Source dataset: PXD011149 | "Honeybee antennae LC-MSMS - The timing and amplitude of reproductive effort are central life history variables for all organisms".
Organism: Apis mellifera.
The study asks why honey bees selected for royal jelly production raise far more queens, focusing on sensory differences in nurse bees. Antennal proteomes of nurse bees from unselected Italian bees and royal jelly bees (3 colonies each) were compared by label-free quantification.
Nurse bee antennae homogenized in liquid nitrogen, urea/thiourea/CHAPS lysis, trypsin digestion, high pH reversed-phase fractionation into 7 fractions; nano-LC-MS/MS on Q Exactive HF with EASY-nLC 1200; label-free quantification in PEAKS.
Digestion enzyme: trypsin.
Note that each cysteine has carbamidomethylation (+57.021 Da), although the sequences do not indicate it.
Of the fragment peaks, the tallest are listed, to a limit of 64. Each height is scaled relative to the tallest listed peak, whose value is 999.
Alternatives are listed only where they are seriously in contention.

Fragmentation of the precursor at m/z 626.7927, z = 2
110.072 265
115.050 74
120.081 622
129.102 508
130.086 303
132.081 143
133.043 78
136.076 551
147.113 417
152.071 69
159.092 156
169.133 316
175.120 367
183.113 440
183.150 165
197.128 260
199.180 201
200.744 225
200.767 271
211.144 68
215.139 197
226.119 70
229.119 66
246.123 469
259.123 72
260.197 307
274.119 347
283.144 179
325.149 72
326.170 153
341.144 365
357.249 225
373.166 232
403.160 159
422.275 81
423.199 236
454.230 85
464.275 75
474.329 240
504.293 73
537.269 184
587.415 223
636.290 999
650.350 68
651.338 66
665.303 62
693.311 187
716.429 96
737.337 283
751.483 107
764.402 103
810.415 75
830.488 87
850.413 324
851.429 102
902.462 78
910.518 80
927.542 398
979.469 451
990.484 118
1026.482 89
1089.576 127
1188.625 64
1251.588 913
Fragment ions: imm. F 120.081, imm. C(cam) 133.043, imm. W 159.092, y1 175.120, a2 246.123, b2 274.119, b3 403.160, y5 636.290, y6 737.337, y7 850.413, y8 979.469
Possible identities:
- SWELTPFCGR (prob. 99%)
Modified residues: only the fixed ones
Molecular formula: C56H81N15O16S
Bond coverage: 5 of 9
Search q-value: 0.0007
Source protein: Uncharacterized protein LOC411622 (411622, A0A7M7R8E8)
Position in protein: 58-67
Precursor neutral mass: 1251.571 Da